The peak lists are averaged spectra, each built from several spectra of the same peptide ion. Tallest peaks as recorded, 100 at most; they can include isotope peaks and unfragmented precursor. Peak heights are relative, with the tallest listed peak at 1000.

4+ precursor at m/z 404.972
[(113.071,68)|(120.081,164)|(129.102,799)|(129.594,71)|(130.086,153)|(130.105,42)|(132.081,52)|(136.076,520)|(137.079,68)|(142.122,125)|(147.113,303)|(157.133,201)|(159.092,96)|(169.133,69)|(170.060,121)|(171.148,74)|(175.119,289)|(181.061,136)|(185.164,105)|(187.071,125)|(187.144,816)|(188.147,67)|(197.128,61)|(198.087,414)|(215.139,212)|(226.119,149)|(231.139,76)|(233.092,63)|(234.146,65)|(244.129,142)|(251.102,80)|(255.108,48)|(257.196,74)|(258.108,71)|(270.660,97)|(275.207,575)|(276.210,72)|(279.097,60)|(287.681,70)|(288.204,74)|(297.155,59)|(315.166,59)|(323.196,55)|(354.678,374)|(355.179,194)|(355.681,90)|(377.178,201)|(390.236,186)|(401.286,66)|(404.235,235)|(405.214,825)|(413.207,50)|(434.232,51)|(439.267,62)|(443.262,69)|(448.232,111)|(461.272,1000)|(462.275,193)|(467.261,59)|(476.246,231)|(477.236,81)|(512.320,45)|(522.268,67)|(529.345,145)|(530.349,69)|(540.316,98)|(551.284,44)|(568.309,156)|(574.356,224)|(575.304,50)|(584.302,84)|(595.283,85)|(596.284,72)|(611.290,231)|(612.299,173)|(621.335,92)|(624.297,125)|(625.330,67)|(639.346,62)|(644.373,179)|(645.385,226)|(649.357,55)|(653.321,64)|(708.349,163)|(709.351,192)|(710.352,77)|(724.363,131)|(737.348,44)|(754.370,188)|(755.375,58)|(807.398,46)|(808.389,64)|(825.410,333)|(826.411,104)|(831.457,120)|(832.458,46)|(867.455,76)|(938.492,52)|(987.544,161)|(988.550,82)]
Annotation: 129.102 -> y1-H2O | 129.594 -> y2-NH3^2+ | 130.086 -> y1-NH3 | 130.105 -> y1-H2O iso1 | 147.113 -> y1 | 187.144 -> a2 | 188.147 -> a2 iso1 | 197.128 -> b2-H2O | 215.139 -> b2 | 231.139 -> y4^2+ | 257.196 -> y2-H2O | 258.108 -> internal-GEA | 275.207 -> y2 | 276.210 -> y2 iso1 | 287.681 -> y5^2+ | 315.166 -> internal-ADK | 323.196 -> y6^2+ | 390.236 -> y3 | 443.262 -> y4-H2O | 461.272 -> y4 | 462.275 -> y4 iso1 | 574.356 -> y5 | 831.457 -> y8 | 832.458 -> y8 iso1 | 987.544 -> y10 | 988.550 -> y10 iso1
Best hit: ITLNM(+57.02)GVGEAIADKK
Confidence in the match: fairly high, 95%
Runners-up: none
Monoisotopic mass: 1615.8603 Da | Backbone bonds with an ion: 9 of 14 | From protein: Large ribosomal subunit protein uL5 (rplE, P62399) | Organism: Escherichia coli | Stretches of unproven order: I1-T2, L3-M5, G6-V7, G8-E9

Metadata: The sample originates from Escherichia coli. Fragmentation mode: HCD.